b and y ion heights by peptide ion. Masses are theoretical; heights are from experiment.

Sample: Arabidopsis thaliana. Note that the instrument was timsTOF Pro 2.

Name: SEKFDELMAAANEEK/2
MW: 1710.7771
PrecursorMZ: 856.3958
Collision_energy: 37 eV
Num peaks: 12
492.245 413 b4
519.241 695 y4
590.278 717 y5
661.315 572 y6
732.352 65 y7
736.315 558 b6
849.399 818 b7
863.393 521 y8
976.477 999 y9
980.439 297 b8
1051.476 731 b9
1367.615 652 y12

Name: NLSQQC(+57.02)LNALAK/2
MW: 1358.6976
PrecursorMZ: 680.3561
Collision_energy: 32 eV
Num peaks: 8
443.225 446 b4
516.314 415 y5
629.398 396 y6
789.429 471 y7
844.398 434 b7
917.487 452 y8
1045.546 999 y9
1132.578 559 y10

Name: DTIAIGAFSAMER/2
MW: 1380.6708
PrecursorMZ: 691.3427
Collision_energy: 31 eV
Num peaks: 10
304.162 777 y2
330.166 579 b3
401.203 254 b4
506.239 619 y4
514.287 833 b5
740.340 674 y6
811.377 516 y7
868.398 999 y8
981.482 325 y9
1052.519 706 y10

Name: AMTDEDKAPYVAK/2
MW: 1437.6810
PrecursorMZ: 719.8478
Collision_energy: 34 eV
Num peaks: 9
548.202 747 b5
577.334 719 y5
776.466 460 y7
791.324 704 b7
862.361 999 b8
891.493 288 y8
1020.536 295 y9
1135.563 668 y10
1221.546 503 b11

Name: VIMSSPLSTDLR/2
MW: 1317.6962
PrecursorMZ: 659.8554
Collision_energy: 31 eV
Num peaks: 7
288.203 695 y2
431.232 527 b4
704.394 429 y6
801.446 999 y7
888.479 510 y8
975.511 690 y9
1106.551 227 y10

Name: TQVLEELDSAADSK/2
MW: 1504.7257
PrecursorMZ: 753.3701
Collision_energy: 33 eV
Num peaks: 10
329.182 999 b3
491.246 661 y5
693.305 661 y7
700.351 345 b6
806.389 441 y8
935.432 492 y9
1064.474 162 y10
1086.531 360 b10
1177.558 632 y11
1276.627 654 y12